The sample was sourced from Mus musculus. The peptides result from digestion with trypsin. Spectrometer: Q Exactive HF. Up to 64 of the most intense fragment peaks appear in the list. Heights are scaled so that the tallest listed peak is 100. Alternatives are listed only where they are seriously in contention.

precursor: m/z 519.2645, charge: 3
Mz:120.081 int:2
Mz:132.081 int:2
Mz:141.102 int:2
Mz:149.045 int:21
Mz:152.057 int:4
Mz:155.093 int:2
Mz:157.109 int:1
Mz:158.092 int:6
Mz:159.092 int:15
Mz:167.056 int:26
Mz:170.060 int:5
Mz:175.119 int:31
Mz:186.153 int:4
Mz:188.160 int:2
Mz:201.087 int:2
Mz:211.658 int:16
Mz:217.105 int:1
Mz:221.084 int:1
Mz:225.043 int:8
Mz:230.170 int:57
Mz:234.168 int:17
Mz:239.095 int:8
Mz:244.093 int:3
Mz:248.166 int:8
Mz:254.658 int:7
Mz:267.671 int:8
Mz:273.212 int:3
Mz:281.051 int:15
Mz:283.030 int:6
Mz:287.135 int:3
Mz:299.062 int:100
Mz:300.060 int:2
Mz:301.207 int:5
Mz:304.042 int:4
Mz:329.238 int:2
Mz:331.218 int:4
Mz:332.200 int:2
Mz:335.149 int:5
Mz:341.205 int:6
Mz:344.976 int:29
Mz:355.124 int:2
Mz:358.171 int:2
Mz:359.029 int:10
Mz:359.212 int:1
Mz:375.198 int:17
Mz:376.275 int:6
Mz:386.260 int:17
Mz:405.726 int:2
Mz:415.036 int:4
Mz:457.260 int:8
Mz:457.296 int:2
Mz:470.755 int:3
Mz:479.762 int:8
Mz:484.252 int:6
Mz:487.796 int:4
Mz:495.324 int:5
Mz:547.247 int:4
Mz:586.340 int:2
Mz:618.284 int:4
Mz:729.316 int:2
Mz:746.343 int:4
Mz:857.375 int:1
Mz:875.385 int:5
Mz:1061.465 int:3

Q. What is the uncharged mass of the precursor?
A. The calculation (m/z − 1.00728) × 3 returns 1554.772 Da.

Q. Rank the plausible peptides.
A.
1. HK[+229.1629]WEQAGDAER, near certain

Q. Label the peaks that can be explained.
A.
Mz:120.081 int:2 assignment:?
Mz:132.081 int:2 assignment:?
Mz:141.102 int:2 assignment:?
Mz:149.045 int:21 assignment:?
Mz:152.057 int:4 assignment:?
Mz:155.093 int:2 assignment:?
Mz:157.109 int:1 assignment:y_1-H2O
Mz:158.092 int:6 assignment:y_1-NH3
Mz:159.092 int:15 assignment:W immonium
Mz:167.056 int:26 assignment:?
Mz:170.060 int:5 assignment:?
Mz:175.119 int:31 assignment:y_1
Mz:186.153 int:4 assignment:?
Mz:188.160 int:2 assignment:?
Mz:201.087 int:2 assignment:?
Mz:211.658 int:16 assignment:?
Mz:217.105 int:1 assignment:?
Mz:221.084 int:1 assignment:?
Mz:225.043 int:8 assignment:?
Mz:230.170 int:57 assignment:intact tag
Mz:234.168 int:17 assignment:?
Mz:239.095 int:8 assignment:?
Mz:244.093 int:3 assignment:int AGD
Mz:248.166 int:8 assignment:b_2^2
Mz:254.658 int:7 assignment:?
Mz:267.671 int:8 assignment:?
Mz:273.212 int:3 assignment:?
Mz:281.051 int:15 assignment:?
Mz:283.030 int:6 assignment:?
Mz:287.135 int:3 assignment:y_2-NH3
Mz:299.062 int:100 assignment:?
Mz:300.060 int:2 assignment:?
Mz:301.207 int:5 assignment:?
Mz:304.042 int:4 assignment:?
Mz:329.238 int:2 assignment:?
Mz:331.218 int:4 assignment:?
Mz:332.200 int:2 assignment:b_3-H2O^2
Mz:335.149 int:5 assignment:?
Mz:341.205 int:6 assignment:b_3^2
Mz:344.976 int:29 assignment:?
Mz:355.124 int:2 assignment:?
Mz:358.171 int:2 assignment:y_3-NH3
Mz:359.029 int:10 assignment:?
Mz:359.212 int:1 assignment:?
Mz:375.198 int:17 assignment:y_3
Mz:376.275 int:6 assignment:?
Mz:386.260 int:17 assignment:?
Mz:405.726 int:2 assignment:b_4^2
Mz:415.036 int:4 assignment:?
Mz:457.260 int:8 assignment:?
Mz:457.296 int:2 assignment:?
Mz:470.755 int:3 assignment:?
Mz:479.762 int:8 assignment:?
Mz:484.252 int:6 assignment:?
Mz:487.796 int:4 assignment:?
Mz:495.324 int:5 assignment:b_2
Mz:547.247 int:4 assignment:y_5
Mz:586.340 int:2 assignment:?
Mz:618.284 int:4 assignment:y_6
Mz:729.316 int:2 assignment:y_7-NH3
Mz:746.343 int:4 assignment:y_7
Mz:857.375 int:1 assignment:y_8-H2O
Mz:875.385 int:5 assignment:y_8
Mz:1061.465 int:3 assignment:y_9